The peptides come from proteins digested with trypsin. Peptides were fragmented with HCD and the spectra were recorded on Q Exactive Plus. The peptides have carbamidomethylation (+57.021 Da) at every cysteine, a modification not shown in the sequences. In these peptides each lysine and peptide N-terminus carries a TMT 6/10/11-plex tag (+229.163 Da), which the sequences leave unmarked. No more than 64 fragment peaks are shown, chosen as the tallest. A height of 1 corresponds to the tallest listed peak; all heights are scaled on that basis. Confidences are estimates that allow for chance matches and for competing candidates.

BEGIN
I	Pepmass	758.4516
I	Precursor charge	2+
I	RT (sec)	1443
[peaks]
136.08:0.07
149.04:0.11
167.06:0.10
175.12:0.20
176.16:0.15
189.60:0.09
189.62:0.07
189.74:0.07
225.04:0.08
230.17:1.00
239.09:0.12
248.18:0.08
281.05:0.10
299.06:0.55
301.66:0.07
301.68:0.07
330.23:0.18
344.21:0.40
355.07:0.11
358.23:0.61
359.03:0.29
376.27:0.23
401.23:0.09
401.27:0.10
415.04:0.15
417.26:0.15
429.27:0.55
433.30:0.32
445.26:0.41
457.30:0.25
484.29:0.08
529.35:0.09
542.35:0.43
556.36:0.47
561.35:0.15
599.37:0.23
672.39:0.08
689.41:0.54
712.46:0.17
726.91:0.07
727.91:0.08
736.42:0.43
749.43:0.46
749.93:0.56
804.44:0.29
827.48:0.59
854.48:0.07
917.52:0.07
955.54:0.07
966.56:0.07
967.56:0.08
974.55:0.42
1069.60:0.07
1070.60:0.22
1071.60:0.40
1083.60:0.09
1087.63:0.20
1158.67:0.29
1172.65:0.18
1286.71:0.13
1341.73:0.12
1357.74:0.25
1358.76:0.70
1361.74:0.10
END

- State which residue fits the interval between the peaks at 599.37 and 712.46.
  The observed gap, 113.09, agrees with the residue mass of leucine or isoleucine (L/I), 113.08.

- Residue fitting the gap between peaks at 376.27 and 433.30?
  A residue mass of 57.02, that of glycine (G), matches the observed gap of 57.03.

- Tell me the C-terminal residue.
  K = lysine.

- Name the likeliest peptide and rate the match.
  QALGIDQQGK
Confidence: high, 99%

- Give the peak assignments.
  cleaved tag at 230.17, a1 at 330.23, b1 at 358.23, y1 at 376.27, a2 at 401.27, b2 at 429.27, y2 at 433.30, b3 at 542.35, y3 at 561.35, b4 at 599.37, y4-NH3 at 672.39, y4 at 689.41, b5 at 712.46, precursor-NH3++ at 749.93, y5 at 804.44, b6 at 827.48, y6 at 917.52, b7 at 955.54, y7 at 974.55, y8-NH3 at 1070.60, b8 at 1083.60, y8 at 1087.63, y9 at 1158.67

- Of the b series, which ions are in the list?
  b1, b2, b3, b4, b5, b6, b7 and b8.

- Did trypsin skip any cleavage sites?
  Zero missed sites.

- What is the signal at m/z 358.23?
  The m/z 358.23 peak is b1, meaning the first residue (Q), charge 1+.